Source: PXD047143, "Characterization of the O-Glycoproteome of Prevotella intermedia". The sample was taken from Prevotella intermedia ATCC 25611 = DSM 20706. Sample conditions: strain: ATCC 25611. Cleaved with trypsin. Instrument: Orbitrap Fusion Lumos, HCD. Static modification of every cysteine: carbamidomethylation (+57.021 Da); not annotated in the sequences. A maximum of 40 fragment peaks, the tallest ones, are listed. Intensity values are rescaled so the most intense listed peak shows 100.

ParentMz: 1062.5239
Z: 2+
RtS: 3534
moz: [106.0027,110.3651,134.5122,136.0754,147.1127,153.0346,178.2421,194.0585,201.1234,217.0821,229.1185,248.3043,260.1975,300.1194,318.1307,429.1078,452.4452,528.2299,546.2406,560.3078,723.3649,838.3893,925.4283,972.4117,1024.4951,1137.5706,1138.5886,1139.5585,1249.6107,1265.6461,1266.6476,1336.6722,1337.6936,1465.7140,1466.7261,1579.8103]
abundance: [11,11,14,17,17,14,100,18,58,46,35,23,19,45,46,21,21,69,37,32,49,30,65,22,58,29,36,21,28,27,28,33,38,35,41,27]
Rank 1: DISETIEAQIVSDYNDALK (99%)
Modifications: none | Elemental formula: C91H146N22O36 | Calculated mass: 2123.0270 Da | Share of listed intensity explained: 67% | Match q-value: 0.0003 | Residues whose order the peaks leave open: D1-I2, S3-T5, N15-A17
Ions assigned: 136.0754 immonium Y; 147.1127 y1; 201.1234 a2; 217.0821 int SE; 229.1185 b2; 260.1975 y2; 300.1194 int SET-H2O; 318.1307 int SET; 528.2299 b5-H2O; 546.2406 b5; 560.3078 y5; 723.3649 y6; 838.3893 y7; 925.4283 y8; 1024.4951 y9; 1137.5706 y10; 1265.6461 y11; 1266.6476 y11 isotope; 1336.6722 y12; 1465.7140 y13; 1466.7261 y13 isotope